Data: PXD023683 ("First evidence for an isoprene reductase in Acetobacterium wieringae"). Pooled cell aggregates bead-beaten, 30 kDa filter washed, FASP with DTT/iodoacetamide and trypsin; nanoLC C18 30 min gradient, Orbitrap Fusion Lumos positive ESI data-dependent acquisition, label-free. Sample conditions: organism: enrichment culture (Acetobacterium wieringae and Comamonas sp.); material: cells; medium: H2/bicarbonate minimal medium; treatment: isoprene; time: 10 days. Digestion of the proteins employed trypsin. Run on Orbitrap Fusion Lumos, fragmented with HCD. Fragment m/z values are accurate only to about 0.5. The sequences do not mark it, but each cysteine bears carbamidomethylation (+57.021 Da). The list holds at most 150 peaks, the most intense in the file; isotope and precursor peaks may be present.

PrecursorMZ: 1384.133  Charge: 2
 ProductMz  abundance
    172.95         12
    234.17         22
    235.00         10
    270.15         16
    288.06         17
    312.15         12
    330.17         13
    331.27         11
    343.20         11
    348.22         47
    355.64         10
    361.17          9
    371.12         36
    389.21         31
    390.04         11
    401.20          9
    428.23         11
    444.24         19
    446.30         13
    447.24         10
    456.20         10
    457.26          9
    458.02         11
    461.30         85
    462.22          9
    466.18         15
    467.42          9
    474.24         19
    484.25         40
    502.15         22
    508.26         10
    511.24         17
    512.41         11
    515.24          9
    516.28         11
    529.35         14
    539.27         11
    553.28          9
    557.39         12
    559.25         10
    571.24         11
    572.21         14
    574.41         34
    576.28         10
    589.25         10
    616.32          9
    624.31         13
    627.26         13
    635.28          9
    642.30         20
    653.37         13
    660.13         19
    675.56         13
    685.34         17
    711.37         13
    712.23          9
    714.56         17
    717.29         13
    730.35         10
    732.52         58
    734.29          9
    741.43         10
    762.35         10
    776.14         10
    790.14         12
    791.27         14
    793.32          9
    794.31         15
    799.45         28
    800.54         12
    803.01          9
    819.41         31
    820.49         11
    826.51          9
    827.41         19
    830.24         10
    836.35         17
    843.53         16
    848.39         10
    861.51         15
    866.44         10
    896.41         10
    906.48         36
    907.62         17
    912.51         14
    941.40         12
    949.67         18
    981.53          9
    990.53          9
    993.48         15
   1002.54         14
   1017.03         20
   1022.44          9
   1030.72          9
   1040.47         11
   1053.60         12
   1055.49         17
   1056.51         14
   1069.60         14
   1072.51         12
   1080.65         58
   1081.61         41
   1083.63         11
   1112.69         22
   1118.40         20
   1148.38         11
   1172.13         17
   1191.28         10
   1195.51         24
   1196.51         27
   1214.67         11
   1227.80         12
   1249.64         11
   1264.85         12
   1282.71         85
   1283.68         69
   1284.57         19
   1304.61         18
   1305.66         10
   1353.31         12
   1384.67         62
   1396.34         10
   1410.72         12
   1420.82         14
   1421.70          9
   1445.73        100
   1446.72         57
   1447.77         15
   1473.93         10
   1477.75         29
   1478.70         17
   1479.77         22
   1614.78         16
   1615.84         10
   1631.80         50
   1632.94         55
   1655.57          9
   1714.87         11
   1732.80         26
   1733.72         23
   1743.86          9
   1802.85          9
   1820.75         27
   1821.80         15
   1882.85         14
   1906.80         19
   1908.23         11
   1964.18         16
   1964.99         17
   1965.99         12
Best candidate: TADTISASGGSSTWYSDSSSSGTIINSK, probability 0.99
PTMs: none
Elemental formula: C114H179N31O49
Bonds covered: 20 of 27
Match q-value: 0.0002
Precursor neutral mass: 2766.251 Da
Stretches of unproven order: T1-D3, A7-G10, S27-K28
Annotation: 234.17 (y2); 270.15 (b3-H2O); 288.06 (b3); 330.17 (y3-H2O); 348.22 (y3); 361.17 (a4); 371.12 (b4-H2O); 389.21 (b4); 390.04 (b4 isotope); 444.24 (y4-NH3); 461.30 (y4); 462.22 (y4 isotope); 474.24 (a5); 484.25 (b5-H2O); 502.15 (b5); 557.39 (y5-NH3); 571.24 (b6-H2O); 574.41 (y5); 589.25 (b6); 642.30 (b7-H2O); 675.56 (y6); 732.52 (y7); 819.41 (y8); 820.49 (y8 isotope); 861.51 (b10); 906.48 (y9); 907.62 (y9 isotope); 993.48 (y10); 1080.65 (y11); 1081.61 (y11 isotope); 1195.51 (y12); 1282.71 (y13); 1283.68 (y13 isotope); 1304.61 (b14-H2O); 1305.66 (b14-H2O isotope); 1445.73 (y14); 1446.72 (y14 isotope); 1614.78 (y15-NH3); 1615.84 (y15-NH3 isotope); 1631.80 (y15); 1632.94 (y15 isotope); 1714.87 (y16-H2O); 1732.80 (y16); 1733.72 (y16 isotope); 1802.85 (y17-NH3); 1906.80 (y18)